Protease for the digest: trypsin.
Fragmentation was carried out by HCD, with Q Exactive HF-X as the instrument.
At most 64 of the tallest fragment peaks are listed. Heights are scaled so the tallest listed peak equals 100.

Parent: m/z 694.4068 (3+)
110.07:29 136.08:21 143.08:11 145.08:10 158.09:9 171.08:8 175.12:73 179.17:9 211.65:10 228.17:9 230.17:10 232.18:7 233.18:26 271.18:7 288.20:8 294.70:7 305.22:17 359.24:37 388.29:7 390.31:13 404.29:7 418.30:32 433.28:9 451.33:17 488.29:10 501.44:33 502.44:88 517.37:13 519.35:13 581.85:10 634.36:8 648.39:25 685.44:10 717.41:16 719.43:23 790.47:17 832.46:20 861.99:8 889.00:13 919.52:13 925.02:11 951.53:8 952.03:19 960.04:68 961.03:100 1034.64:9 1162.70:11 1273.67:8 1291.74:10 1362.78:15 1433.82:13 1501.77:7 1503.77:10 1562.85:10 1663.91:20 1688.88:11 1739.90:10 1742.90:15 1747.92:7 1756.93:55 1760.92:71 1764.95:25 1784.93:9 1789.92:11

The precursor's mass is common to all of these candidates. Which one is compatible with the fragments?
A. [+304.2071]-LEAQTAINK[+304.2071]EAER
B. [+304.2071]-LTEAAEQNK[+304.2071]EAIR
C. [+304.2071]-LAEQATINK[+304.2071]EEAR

Result: B, [+304.2071]-LTEAAEQNK[+304.2071]EAIR. Matched fragment ions of the b and y series: 4 for A, 21 for B and 4 for C.

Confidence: 0.99
Annotation: 175.12: y1, 359.24: y3, 418.30: b1, 648.39: b3, 719.43: b4, 1663.91: y12, 832.46: y12^2, 790.47: b5, 305.22: cleaved tag, 717.41: y10^2, 1362.78: y9, 390.31: a1, 519.35: b2, 1433.82: y10, 889.00: b11-NH3^2, 919.52: b6, 1162.70: y7, 581.85: y7^2, 1291.74: y8, 488.29: y4, 1562.85: y11, 1034.64: y6, 158.09: y1-NH3, 288.20: y2, 861.99: b10^2, 271.18: y2-NH3